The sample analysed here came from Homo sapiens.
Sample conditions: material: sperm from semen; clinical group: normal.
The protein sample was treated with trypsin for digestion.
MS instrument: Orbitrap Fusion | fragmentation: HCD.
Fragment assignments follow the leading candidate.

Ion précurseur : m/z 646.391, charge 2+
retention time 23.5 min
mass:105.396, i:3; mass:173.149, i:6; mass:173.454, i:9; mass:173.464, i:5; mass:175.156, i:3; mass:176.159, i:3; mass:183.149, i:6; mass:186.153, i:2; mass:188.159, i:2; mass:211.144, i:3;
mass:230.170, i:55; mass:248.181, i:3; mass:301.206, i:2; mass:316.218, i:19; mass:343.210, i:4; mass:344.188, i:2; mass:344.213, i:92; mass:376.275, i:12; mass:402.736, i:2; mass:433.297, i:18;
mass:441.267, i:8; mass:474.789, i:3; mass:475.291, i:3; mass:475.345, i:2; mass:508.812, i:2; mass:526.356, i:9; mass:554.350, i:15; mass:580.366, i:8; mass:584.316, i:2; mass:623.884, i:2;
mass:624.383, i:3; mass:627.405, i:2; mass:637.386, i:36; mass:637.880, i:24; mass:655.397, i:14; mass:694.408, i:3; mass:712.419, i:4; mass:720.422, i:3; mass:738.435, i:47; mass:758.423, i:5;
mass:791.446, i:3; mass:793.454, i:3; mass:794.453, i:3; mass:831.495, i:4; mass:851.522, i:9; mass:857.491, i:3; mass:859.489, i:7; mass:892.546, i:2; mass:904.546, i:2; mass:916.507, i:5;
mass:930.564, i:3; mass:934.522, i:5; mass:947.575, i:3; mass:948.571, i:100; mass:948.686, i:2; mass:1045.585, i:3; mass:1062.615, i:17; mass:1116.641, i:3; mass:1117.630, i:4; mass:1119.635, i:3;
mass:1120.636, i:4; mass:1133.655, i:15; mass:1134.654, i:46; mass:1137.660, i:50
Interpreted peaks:
183.149	internal PI-CO
211.144	internal PI
230.170	intact tag
316.218	a1
344.213	b1
376.275	y1
433.297	y2
441.267	b2
474.789	y7²⁺
475.291	y7²⁺ M+1
526.356	a3
554.350	b3
580.366	y3
627.405	a4
637.386	y4
637.880	precursor-NH3²⁺
655.397	b4
694.408	b5-H2O
712.419	b5
720.422	y5-H2O
738.435	y5
831.495	a6
851.522	y6
859.489	b6
916.507	b7
930.564	y7-H2O
948.571	y7
Rank 1: (+229.16)-NPITGFGK(+229.16) - 99%
Molecular formula: C54[13C]8H100N12[15N]2O15; Calculated monoisotopic mass: 1290.7702 Da; Bonds covered: 7 of 7; Observed mass: 1290.767 Da